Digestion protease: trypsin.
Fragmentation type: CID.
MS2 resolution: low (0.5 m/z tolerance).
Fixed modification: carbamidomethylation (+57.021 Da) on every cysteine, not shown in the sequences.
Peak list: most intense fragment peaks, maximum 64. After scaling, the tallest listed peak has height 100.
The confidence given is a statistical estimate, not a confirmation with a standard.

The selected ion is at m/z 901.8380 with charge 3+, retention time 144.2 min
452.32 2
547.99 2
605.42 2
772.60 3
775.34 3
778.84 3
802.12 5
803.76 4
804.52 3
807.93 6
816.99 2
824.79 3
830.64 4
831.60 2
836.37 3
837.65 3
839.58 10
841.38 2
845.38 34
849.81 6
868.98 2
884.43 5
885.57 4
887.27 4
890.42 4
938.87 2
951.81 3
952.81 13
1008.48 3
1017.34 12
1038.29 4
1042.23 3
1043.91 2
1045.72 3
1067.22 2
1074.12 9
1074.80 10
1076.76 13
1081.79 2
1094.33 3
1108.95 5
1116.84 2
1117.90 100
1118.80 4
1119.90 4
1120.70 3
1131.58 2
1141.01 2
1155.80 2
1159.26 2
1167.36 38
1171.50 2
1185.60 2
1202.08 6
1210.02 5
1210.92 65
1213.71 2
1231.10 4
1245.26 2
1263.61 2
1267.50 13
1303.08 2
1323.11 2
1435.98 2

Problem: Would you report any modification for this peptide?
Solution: The answer is no.

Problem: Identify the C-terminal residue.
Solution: That is lysine (K).

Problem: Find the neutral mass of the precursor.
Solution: 2702.492 Da = 3 × (m/z − 1.00728).

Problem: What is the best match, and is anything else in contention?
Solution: VAISVSNEIIEILIDGTVTHAVNAPK - confident, 99%

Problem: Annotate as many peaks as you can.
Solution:
837.65 → y8
839.58 → y16++
952.81 → y18++
1017.34 → y19++
1074.12 → y20++
1117.90 → y21++
1167.36 → y22++
1210.92 → y23++
1267.50 → y24++
845.38 → y24+++
1155.80 → b11
1076.76 → y11-H2O

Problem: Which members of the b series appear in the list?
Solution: b11.

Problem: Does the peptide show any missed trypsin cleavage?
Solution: Missed sites: 0.

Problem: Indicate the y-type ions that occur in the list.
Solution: y8, y16, y18, y19, y20, y21, y22, y23 and y24.

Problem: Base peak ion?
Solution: You are looking at y21++ at m/z 1117.90, which corresponds to the last 21 residues (SNEIIEILIDGTVTHAVNAPK), charge 2+.